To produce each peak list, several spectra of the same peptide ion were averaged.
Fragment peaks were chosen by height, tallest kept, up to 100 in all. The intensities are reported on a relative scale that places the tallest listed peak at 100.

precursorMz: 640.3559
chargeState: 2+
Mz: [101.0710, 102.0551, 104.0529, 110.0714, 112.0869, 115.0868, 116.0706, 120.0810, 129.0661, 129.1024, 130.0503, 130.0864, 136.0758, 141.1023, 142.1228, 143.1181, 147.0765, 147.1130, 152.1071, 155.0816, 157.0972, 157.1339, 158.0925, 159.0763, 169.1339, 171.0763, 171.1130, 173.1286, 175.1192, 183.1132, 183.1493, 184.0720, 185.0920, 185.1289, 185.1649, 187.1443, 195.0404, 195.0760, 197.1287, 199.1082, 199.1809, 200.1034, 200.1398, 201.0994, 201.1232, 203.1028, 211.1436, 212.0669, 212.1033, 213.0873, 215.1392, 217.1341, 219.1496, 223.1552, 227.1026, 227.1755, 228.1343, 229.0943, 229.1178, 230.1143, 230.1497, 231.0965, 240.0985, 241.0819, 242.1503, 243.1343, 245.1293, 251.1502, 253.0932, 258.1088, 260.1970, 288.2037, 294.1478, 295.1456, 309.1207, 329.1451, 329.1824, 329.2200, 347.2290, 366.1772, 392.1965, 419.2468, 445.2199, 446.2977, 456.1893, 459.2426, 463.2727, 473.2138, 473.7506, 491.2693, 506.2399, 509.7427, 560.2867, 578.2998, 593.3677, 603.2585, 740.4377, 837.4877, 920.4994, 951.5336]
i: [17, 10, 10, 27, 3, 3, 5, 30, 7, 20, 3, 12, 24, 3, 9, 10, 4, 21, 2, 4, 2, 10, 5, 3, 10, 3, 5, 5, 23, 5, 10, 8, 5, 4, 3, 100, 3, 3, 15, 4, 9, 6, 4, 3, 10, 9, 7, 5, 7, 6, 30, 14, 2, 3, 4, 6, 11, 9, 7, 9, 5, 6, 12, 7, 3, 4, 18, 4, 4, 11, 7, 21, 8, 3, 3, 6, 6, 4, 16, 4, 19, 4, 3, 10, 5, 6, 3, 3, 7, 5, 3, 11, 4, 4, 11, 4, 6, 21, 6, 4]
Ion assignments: [(120.0810, "immonium F"), (129.1024, "y1-H2O"), (130.0864, "y1-NH3"), (147.1130, "y1"), (187.1443, "a2"), (197.1287, "b2-H2O"), (215.1392, "b2"), (260.1970, "y2"), (329.1824, "b3"), (329.2200, "y3-H2O"), (347.2290, "y3"), (392.1965, "internal PFF"), (419.2468, "y7++"), (446.2977, "y4"), (473.2138, "internal NNPF"), (491.2693, "internal PFFV"), (506.2399, "internal NPFF"), (578.2998, "internal PFFVS"), (593.3677, "y5"), (740.4377, "y6"), (837.4877, "y7"), (951.5336, "y8")]
ID: TLNNPFFVSLK (confidence 99%)
PTMs: none
Molecular formula: C61H94N14O16
Calculated monoisotopic mass: 1278.6972 Da
Matched intensity: 39%
Bond coverage: 9 of 10
Protein match: Ribose import binding protein RbsB (rbsB, P02925)
Location: 35-45
Order not fixed by the main ion series: T1-L2

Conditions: Organism(s): Escherichia coli. The data were collected using HCD fragmentation.